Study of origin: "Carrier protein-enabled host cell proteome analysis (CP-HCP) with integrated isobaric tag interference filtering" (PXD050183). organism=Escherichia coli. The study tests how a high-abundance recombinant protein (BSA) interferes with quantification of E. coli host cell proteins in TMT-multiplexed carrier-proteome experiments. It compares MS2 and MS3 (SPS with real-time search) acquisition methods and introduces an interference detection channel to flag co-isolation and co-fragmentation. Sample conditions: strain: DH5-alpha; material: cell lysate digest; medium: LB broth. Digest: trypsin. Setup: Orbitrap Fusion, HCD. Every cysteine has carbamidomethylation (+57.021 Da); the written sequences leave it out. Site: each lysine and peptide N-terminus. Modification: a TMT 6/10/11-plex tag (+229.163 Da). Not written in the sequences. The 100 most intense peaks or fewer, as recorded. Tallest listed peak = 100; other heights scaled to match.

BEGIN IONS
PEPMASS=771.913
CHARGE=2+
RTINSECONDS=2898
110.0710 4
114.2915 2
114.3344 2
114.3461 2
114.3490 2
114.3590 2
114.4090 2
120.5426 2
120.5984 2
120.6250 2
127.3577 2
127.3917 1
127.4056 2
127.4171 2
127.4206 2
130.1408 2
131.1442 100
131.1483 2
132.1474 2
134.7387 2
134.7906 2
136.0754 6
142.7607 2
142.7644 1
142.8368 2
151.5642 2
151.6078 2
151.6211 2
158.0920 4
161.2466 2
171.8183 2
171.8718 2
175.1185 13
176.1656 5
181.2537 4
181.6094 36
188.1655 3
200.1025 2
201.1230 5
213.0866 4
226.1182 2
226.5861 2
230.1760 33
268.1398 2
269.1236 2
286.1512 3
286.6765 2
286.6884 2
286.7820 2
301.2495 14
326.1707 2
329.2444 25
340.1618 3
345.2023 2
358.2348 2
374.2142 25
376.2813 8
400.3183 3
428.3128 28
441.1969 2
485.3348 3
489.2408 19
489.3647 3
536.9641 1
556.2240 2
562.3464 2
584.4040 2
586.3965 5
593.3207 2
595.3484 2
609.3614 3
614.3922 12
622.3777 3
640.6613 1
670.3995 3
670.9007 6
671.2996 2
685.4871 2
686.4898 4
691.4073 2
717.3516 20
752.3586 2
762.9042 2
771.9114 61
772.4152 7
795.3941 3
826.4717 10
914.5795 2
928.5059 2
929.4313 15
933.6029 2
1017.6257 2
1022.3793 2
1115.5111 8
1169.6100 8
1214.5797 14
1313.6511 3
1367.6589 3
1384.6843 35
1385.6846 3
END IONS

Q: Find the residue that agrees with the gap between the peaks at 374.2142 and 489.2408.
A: The observed gap, 115.0266, agrees with the residue mass of aspartate (D), 115.0269.

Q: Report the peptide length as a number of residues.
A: A total of 11 residues.

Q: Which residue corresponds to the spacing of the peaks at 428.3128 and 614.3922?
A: It works out to 186.0794, which fits tryptophan (W) (residue mass 186.0793).

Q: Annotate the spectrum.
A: y(1) +R = 175.1185 | y(3) +AQ = 374.2142 | y(4) +D = 489.2408 | y(6) +LD = 717.3516 | y(8) +PD = 929.4313 | y(9) +W = 1115.5111 | y(10) +V = 1214.5797 | b(2) +VV = 428.3128 | b(3) +W = 614.3922 | b(5) +PD = 826.4717 | b(8) +LDD = 1169.6100 | y(1)-17 = 158.0920 | y(2)-17 = 286.1512 | a(3) = 586.3965 | p-18^2+ = 762.9042 | p^2+ = 771.9114 | internal AQ = 200.1025 | internal PD = 213.0866 | internal PDL = 326.1707 | internal PDLD = 441.1969 | internal PDLDD = 556.2240 | tag reporter = 130.1408 | tag reporter = 131.1442 | tag reporter = 131.1483 | tag reporter 13C = 132.1474 | p^2+ 13C = 772.4152

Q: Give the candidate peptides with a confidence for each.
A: VVWPDLDDAQR
Confidence in the match: near certain, 99%